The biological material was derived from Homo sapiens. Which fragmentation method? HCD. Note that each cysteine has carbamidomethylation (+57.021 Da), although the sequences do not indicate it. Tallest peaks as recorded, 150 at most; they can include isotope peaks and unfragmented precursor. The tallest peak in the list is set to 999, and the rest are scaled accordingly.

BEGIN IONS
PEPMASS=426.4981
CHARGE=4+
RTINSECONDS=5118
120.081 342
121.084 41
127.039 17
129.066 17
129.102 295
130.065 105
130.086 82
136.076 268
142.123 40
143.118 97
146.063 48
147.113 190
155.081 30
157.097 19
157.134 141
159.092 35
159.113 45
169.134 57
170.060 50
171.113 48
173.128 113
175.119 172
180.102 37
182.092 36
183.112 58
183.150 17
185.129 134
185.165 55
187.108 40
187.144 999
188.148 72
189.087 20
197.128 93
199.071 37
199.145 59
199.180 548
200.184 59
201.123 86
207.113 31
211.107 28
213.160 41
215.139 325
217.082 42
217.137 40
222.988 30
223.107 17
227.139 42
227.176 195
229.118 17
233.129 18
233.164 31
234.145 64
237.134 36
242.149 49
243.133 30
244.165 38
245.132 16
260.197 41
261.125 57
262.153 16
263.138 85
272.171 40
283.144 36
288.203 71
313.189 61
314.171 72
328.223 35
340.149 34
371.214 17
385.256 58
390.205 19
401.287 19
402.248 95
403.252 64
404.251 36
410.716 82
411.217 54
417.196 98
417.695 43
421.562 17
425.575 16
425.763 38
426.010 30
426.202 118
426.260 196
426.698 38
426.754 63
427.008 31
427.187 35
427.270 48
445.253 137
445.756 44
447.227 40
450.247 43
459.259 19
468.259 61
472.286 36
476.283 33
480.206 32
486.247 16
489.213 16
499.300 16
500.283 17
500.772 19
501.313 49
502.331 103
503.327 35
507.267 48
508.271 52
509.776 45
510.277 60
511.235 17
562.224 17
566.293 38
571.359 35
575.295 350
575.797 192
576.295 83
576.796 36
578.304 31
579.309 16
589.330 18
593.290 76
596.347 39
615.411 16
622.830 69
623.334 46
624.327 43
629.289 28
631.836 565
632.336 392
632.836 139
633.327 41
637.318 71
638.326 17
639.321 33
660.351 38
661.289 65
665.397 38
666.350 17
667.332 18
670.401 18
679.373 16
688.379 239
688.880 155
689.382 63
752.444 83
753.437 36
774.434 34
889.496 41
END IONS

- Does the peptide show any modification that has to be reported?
  The answer is no.

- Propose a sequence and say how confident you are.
  TLLLIMEHGVKPHSK
Est. probability: 99%

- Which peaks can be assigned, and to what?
  y1: 147.11
y2: 234.15
y4: 468.26
y5: 596.35
y7: 752.44
y8: 889.50
y8(2+): 445.25
y9(2+): 509.78
y10(2+): 575.30
y11(2+): 631.84
y11(3+): 421.56
y12(2+): 688.38
y12(3+): 459.26
b2: 215.14
b3: 328.22
y1-H2O: 129.10
y1-NH3: 130.09
y4-H2O: 450.25
y9-H2O(2+): 500.77
y10-H2O(2+): 566.29
y11-H2O(2+): 622.83
y12-H2O(2+): 679.37
b2-H2O: 197.13
a2: 187.14
int(IMEH): 511.24
a2+i: 188.15
y8(2+)+i: 445.76
y10(2+)+i: 575.80
y10(2+)+2i: 576.30
y10(2+)+3i: 576.80
y11-H2O(2+)+i: 623.33
y11(2+)+i: 632.34
y11(2+)+2i: 632.84
y12(2+)+i: 688.88
y12(2+)+2i: 689.38

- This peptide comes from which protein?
  Ubiquitin carboxyl-terminal hydrolase 34 (USP34, Q70CQ2), residues 2423 to 2437.

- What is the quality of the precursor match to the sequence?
  theoretical_mz=426.4973; error=+1.9 ppm.